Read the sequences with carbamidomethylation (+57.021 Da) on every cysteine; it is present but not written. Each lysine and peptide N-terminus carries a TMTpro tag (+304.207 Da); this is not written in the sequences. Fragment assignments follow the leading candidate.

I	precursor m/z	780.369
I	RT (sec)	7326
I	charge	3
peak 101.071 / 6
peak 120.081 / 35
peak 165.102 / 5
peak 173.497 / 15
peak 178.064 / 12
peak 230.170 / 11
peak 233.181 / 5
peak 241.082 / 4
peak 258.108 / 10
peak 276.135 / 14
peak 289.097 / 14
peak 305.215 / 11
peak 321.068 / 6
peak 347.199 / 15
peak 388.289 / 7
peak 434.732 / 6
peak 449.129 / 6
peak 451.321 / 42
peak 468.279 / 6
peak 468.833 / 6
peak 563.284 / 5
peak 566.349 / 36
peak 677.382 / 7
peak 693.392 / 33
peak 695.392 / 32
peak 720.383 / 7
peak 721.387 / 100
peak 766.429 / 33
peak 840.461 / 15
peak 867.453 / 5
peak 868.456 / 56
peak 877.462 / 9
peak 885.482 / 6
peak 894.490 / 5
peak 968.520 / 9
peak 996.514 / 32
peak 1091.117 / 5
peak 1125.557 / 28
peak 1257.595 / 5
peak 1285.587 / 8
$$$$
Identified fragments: {"451.32": "y1 +K", "566.35": "y2 +D", "695.39": "y3 +E", "766.43": "y4 +A", "894.49": "y5 +Q", "468.28": "b1 +Y", "721.39": "b4 +N(-17.03)GV", "868.46": "b5 +F", "996.51": "b6 +Q", "1125.56": "b7 +E", "1285.59": "b8 +C", "677.38": "y3-H2O", "877.46": "y5-NH3", "693.39": "a4", "840.46": "a5", "968.52": "a6", "1257.60": "a8", "258.11": "QE internal", "276.14": "FQ internal", "289.10": "CQ internal", "321.07": "CC internal", "449.13": "CCQ internal", "101.07": "imm Q", "120.08": "imm F", "305.22": "intact tag"}
Candidate: YN(-17.03)GVFQECCQAEDK
Conf.: 70%

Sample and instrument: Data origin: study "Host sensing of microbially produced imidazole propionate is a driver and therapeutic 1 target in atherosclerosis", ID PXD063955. The sample under study is from Mus musculus. Protease: trypsin. Acquisition details: instrument Orbitrap Fusion, fragmentation HCD.